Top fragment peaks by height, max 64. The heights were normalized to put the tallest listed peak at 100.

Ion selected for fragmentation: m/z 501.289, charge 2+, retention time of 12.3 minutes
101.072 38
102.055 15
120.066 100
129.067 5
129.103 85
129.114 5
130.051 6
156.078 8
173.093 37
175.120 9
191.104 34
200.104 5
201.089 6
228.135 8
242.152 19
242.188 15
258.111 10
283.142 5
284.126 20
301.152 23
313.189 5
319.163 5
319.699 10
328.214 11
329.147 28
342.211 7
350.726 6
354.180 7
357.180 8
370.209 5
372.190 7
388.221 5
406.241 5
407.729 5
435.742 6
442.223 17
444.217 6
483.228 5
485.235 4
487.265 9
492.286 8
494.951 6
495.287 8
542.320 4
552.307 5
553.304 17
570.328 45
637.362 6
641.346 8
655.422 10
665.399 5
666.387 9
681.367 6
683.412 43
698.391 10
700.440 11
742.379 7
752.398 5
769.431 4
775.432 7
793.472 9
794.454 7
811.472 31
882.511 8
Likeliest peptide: LKAEQIQAT
Certainty: 99%
Not ruled out: none close
PTMs: none
Share of listed intensity explained: 61%
Bond coverage: 5 of 8
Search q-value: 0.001
Source protein: Fe-S oxidoreductase (SAMN02745219_02671, A0A1M6JQL7)
Position in protein: 357-365
Ion assignments:
120.066  y1 +T
191.104  y2 +A
319.163  y3 +Q
242.188  b2 +LK
570.328  b5 +AEQ
683.412  b6 +I
342.211  b6++
811.472  b7 +Q
406.241  b7++
882.511  b8 +A
102.055  y1-H2O
173.093  y2-H2O
301.152  y3-H2O
742.379  y7-H2O
435.742  y8-H2O++
553.304  b5-NH3
665.399  b6-H2O
666.387  b6-NH3
655.422  a6
492.286  prec-H2O++
200.104  int. QA
201.089  int. AE
242.152  int. QI
258.111  int. EQ
313.189  int. IQA
329.147  int. AEQ
370.209  int. QIQ
101.072  Imm-Q

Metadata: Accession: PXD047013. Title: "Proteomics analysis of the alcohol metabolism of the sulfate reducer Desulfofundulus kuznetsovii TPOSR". Organism of origin: Desulfofundulus sp. TPOSR. Recorded for this sample: strain: TPOSR (DSM 110707); genome: GCF_011393055.1; material: cells; treatment: methanol (20 mM) as electron donor; time: mid-exponential phase. The proteins had been digested by trypsin. Recorded with HCD fragmentation (instrument: Orbitrap Exploris 480).